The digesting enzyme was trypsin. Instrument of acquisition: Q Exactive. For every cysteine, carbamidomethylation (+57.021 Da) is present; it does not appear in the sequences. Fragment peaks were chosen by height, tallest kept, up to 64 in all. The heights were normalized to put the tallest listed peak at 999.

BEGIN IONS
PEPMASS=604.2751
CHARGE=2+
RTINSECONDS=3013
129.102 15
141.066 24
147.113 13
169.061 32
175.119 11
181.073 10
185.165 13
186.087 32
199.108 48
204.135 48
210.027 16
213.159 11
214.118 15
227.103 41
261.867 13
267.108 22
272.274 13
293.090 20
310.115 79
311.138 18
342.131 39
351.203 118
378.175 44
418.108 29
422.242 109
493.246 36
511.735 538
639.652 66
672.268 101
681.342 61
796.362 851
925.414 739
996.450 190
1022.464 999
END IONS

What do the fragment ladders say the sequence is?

Precursor m/z = 604.2751, charge = 2+, neutral mass = 1206.536 Da.

y series read C-terminus first; origin at water plus a proton (19.018):
y1 147.113: +128.095 = K
y2 204.135: +57.022 = G
y3 351.203: +147.068 = F
y4 422.242: +71.039 = A
y6 681.342: +259.100 = a mass that would fit C(+57.02) + V, or M + Q
y7 796.362: +115.020 = D
y8 925.414: +129.052 = E
y9 1022.464: +97.050 = P
MH+ minus the last y ion: 185.08 = a mass that would fit A + N, or G + Q

These singly charged ions give only part of the sequence: [185.08]PED[259.100]AFGK.

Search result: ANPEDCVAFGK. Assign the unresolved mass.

AN weighs 185.080, for the gap of 185.08.
C[+57.0215]V weighs 259.099, for the gap of 259.100.
Whole peptide: calculated 1206.534 Da, measured 1206.536.

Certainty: 0.99
Annotated peaks:
  1022.464 y9
  796.362 y7
  925.414 y8
  511.735 y9^2
  351.203 y3
  422.242 y4
  672.268 internal PEDCVA
  681.342 y6
  199.108 internal PE-28
  204.135 y2
  227.103 internal PE
  342.131 internal PED
  169.061 b2-17
  186.087 b2
  129.102 y1-18
  147.113 y1